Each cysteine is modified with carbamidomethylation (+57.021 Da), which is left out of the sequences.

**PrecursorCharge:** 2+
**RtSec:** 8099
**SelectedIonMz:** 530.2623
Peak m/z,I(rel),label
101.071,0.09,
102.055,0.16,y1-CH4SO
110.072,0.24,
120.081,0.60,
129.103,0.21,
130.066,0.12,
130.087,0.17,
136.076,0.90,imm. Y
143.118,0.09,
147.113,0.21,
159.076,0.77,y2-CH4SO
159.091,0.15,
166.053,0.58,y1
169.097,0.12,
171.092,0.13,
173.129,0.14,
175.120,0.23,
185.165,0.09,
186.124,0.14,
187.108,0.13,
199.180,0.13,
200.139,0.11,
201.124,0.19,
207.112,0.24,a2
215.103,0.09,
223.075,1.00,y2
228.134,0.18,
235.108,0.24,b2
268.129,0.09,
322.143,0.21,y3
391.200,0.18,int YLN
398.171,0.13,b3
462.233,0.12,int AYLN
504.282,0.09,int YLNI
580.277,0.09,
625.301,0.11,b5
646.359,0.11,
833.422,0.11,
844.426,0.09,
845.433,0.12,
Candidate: YAYLNIVGM(ox) (high, 99%)
Modified residues: oxidation on M9
Calculated monoisotopic mass: 1058.5107 Da
Error: -0.6 ppm
Backbone bonds with an ion: 6 of 8
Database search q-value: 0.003
Observed mass: 1058.510 Da
Cleavage: one end was not made by the enzyme
Residues the ladder does not order: Y1-A2, L4-N5

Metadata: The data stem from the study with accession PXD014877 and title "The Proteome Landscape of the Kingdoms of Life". Sample conditions: organism: Gallus gallus; fraction: high-pH fraction 7. The protein sample was treated with trypsin for digestion. Instrument: Q Exactive, HCD.